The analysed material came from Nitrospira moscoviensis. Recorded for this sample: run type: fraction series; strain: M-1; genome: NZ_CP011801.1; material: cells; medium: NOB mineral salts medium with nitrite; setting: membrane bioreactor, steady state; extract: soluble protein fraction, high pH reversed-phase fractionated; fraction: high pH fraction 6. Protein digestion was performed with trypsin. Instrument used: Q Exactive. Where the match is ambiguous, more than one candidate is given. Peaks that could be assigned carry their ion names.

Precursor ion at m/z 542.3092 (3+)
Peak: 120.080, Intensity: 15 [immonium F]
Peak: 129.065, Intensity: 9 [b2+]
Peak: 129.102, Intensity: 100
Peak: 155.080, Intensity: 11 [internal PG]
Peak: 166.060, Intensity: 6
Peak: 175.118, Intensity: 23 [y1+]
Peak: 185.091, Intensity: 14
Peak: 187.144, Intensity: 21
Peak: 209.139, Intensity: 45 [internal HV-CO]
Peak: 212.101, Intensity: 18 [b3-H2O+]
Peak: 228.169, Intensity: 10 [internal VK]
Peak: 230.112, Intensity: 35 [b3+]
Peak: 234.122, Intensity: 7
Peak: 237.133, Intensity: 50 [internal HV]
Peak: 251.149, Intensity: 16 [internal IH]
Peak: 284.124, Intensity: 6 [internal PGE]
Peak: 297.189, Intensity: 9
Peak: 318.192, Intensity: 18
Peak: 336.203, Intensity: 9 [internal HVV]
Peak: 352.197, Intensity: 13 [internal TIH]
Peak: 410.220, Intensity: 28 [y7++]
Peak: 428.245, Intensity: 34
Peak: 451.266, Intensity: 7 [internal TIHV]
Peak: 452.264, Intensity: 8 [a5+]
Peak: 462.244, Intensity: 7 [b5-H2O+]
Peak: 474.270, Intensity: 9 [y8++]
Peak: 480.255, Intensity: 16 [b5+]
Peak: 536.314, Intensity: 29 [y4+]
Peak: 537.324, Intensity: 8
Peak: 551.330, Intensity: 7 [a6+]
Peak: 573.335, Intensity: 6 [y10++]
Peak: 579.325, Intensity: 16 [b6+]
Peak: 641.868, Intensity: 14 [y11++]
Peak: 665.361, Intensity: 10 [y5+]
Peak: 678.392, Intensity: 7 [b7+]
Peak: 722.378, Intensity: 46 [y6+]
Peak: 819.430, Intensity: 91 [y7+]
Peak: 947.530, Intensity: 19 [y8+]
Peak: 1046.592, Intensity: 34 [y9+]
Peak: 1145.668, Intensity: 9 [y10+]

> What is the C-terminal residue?
It is arginine (R).

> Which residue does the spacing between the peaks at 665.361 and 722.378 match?
The gap equals 57.017 and corresponds to glycine (G), which has a residue mass of 57.021.

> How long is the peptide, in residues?
15 residues in total.

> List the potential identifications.
GATIHVVKPGETLFR (99%)

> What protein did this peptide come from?
LysM domain-containing protein (NITMOv2_2298, A0A0K2GCW8), residues 170 to 184.

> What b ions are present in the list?
b2, b3, b5, b6 and b7.